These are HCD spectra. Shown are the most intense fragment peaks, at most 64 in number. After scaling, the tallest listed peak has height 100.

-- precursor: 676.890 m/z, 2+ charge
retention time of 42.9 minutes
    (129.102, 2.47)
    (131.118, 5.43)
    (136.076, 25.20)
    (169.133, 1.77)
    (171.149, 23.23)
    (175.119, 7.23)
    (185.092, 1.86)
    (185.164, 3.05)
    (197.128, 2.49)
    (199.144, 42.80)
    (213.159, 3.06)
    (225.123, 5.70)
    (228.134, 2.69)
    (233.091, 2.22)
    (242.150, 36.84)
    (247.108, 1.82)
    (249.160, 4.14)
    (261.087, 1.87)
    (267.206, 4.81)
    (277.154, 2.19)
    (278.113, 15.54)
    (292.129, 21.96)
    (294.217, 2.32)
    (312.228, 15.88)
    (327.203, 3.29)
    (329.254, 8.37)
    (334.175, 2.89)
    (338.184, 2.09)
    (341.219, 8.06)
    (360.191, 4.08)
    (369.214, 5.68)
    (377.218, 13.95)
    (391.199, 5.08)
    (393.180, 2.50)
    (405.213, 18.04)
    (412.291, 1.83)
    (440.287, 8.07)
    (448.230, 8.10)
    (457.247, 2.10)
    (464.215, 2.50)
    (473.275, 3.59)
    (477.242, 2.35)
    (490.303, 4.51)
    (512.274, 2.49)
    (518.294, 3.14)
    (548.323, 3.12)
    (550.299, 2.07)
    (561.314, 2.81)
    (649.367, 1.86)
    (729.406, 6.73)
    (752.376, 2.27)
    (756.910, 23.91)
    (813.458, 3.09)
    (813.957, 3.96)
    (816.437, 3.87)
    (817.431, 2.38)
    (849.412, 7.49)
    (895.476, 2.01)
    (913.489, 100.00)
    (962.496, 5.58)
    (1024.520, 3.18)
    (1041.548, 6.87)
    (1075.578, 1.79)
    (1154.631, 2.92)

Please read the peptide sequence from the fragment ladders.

For the precursor at m/z 676.890 in charge state 2+, the neutral mass is 1351.765 Da.

Starting from water plus a proton (19.018), the y series reads from the C-terminus:
y1 175.119: +156.101 = R
y3 448.230: +273.111 = a gap (could be C(+57.02) + L/I, or S + W, in either order)
y4 561.314: +113.084 = L/I
y6 729.406: +168.092 = a gap (could be A + P, in either order)
y7 816.437: +87.031 = S
y8 913.489: +97.052 = P
y9 1041.548: +128.059 = Q
y10 1154.631: +113.083 = L/I
Taking the last y ion from MH+ leaves 198.14 = maybe V + V

b ladder from the N-terminus, baseline proton = 1.007:
b2 199.144: +198.137 = maybe V + V
b3 312.228: +113.084 = L/I
b4 440.287: +128.059 = Q

Together the steps give [198.137]LQPS[168.092]L[273.111]R, with each open stretch written as its mass. Leu and Ile weigh the same, so both are written L.

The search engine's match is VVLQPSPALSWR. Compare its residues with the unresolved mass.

198.137 Da is VV, whose residues add up to 198.137.
168.092 Da is PA, whose residues add up to 168.090.
273.111 Da is SW, whose residues add up to 273.111.
Peptide mass: 1351.761 Da (calculated).

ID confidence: confident
Ion assignments: y1 175.12; y3 448.23; y4 561.31; y6 729.41; y7 816.44; y8 913.49; y8²⁺ 457.25; y9 1041.55; y10 1154.63; b2 199.14; b3 312.23; b4 440.29; y8-H2O 895.48; y9-NH3 1024.52; y9-H2O²⁺ 512.27; b3-H2O 294.22; a2 171.15; a4 412.29; internal PS 185.09; internal VL-CO 185.16; internal VL 213.16; internal LQ 242.15; internal VLQ 341.22; internal SPAL 369.21